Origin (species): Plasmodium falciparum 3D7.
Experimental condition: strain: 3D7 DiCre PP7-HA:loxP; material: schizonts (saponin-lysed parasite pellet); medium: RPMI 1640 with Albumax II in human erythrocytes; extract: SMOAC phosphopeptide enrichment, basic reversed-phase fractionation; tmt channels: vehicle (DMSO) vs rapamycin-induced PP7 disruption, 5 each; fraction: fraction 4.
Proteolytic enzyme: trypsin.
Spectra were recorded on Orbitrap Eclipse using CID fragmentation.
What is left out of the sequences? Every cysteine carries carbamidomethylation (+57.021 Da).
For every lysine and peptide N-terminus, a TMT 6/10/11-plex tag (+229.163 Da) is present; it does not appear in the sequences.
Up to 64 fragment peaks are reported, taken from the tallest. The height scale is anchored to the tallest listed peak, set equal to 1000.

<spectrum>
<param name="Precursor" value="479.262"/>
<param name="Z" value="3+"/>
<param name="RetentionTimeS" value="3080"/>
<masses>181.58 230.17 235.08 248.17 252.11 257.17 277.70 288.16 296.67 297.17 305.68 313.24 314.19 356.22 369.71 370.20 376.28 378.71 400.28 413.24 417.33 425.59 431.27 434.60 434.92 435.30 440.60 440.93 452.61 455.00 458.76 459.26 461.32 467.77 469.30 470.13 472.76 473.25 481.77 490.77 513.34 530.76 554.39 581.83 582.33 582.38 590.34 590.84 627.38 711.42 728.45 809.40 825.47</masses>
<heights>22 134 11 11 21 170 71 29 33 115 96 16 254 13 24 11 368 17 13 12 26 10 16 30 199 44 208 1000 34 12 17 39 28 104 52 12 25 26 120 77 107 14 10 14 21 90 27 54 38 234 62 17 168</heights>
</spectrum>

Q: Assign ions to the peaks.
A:
y1 +K: 376.28
y2 +H: 513.34
y2^2+: 257.17
y3 +N: 627.38
y3^2+: 314.19
y4^2+ +E: 378.71
b2 +GL: 400.28
b5 +S(+79.97)LE: 809.40
b7^2+ +NH: 530.76
y3-17^2+: 305.68
y4-18^2+: 369.71
y4-17^2+: 370.20
b3-98: 469.30
b4-98: 582.38
b5-98: 711.42
b6-98: 825.47
b7-98^2+: 481.77
int(NH): 252.11
intact tag: 230.17

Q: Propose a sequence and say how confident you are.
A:
1) GLS(+79.97)LENHK (0.99)

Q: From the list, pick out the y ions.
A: y1, y2, y3 and y4.

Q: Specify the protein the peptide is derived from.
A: Bromodomain protein, putative (PF3D7_0110500, Q8I240), residues 984 to 991.

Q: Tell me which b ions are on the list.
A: b2, b5 and b7.